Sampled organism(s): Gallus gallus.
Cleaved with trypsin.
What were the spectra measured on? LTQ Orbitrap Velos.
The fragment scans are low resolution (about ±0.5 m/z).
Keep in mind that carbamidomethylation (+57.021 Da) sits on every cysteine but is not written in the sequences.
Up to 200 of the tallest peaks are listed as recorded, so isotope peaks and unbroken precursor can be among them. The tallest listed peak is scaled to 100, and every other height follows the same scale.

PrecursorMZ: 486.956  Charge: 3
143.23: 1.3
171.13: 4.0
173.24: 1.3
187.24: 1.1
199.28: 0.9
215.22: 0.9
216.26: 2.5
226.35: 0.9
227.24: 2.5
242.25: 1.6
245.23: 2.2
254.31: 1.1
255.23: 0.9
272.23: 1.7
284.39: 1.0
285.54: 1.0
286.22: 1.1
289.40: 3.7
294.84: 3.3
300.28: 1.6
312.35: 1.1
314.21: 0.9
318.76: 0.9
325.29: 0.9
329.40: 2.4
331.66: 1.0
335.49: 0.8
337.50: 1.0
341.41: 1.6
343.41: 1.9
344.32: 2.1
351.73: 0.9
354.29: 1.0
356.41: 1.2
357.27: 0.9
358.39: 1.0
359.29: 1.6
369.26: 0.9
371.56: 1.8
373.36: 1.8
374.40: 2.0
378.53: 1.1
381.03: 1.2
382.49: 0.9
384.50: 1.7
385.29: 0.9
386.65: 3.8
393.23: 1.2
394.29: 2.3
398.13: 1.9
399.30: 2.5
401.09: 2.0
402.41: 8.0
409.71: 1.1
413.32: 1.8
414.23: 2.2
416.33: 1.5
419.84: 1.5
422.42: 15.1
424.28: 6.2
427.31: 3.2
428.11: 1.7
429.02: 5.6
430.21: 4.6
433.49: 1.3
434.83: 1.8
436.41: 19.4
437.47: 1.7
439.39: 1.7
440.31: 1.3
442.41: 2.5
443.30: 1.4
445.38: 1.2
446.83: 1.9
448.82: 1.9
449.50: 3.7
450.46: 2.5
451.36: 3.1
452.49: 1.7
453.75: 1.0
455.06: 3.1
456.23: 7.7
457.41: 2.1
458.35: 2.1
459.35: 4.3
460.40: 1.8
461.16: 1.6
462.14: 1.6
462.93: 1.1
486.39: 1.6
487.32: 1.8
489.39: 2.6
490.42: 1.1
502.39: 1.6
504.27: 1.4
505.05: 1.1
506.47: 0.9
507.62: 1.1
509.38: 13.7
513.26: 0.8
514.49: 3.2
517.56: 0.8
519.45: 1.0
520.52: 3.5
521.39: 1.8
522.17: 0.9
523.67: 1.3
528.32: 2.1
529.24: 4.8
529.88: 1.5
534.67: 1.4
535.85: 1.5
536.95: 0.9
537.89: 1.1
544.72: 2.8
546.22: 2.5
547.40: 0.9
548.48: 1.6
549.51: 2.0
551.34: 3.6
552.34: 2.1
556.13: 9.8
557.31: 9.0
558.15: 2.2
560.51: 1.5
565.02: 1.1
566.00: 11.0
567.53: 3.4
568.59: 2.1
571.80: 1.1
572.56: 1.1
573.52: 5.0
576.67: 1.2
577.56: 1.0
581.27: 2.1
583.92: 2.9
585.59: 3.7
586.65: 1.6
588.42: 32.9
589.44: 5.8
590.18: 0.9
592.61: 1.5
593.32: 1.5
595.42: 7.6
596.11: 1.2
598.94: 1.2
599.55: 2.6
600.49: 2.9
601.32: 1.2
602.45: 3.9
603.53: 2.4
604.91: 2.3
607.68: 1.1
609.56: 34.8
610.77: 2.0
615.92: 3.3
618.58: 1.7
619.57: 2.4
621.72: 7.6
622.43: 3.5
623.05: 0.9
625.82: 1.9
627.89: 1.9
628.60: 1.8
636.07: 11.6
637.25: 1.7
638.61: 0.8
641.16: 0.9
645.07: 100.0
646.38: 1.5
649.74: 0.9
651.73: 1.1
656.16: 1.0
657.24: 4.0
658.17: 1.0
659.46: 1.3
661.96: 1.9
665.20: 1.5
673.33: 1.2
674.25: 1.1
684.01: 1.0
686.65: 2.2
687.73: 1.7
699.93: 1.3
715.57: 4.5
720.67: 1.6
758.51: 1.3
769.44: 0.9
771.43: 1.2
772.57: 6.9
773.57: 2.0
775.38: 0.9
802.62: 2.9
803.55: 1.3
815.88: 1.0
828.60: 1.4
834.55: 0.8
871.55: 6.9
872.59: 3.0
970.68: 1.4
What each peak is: 171.13: b2 | 402.41: y4 | 436.41: b9^2 | 442.41: b5 | 489.39: y5 | 490.42: y5 M+1 | 509.38: y10^2 | 566.00: y11^2 | 588.42: y6 | 589.44: y6 M+1 | 609.56: y12^2 | 636.07: y13-H2O^2 | 645.07: y13^2 | 772.57: b8 | 773.57: b8 M+1 | 802.62: y8 | 803.55: y8 M+1 | 871.55: b9 | 872.59: b9 M+1
Peptide call: GLASISKDVVSLAAK [confident, 99%]
Mods: none
Formula: C64H115N17O21
Calculated mass: 1457.8453 Da
Intensity explained: 42%
Bonds covered: 9 of 14
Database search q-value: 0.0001
From protein: Acetyltransferase component of pyruvate dehydrogenase complex (DLAT, A0A8V0ZWH3)
Species: Gallus gallus
Order not fixed by the main ion series: G1-L2, S6-K7, L12-K15